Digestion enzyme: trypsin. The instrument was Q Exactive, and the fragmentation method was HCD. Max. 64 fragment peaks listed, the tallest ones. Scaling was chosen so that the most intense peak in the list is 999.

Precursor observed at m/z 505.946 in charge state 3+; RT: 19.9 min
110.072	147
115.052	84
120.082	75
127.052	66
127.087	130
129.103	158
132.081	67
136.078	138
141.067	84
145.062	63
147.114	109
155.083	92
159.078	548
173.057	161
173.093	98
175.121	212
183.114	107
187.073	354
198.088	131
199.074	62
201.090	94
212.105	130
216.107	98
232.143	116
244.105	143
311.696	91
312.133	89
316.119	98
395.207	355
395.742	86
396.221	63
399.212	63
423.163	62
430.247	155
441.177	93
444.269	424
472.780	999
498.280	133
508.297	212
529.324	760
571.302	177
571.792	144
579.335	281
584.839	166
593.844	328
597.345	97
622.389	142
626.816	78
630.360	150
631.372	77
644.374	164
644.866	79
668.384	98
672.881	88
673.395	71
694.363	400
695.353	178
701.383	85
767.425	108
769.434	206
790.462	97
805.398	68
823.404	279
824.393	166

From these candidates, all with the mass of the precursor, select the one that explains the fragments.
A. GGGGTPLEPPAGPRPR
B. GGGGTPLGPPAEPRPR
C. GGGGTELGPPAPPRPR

Candidate C, GGGGTELGPPAPPRPR. Match counts for b and y ions: 6 for A, 7 for B and 12 for C.

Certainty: firm
Annotation: y1+ +R (175.121), y5+ (622.389), y5++ (311.696), y7++ +PA (395.742), y8++ +P (444.269), y9++ +G (472.780), y10++ +L (529.324), y11++ +E (593.844), y12++ +T (644.374), y13++ +G (672.881), b2+ +GG (115.052), b10+ (823.404), y11-H2O++ (584.839), b5-H2O+ (312.133), b6-H2O+ (441.177), b10-H2O+ (805.398), GP-CO internal (127.087), GT-H2O internal (141.067), GP internal (155.083), GT internal (159.078)
Apparently also in the isolation window: DAEDAIYGR (2+), giving b2+ (187.073), y2+ (232.143), b3+ (316.119), y3+ (395.207), y4+ (508.297), y5+ (579.335), y6+ (694.363)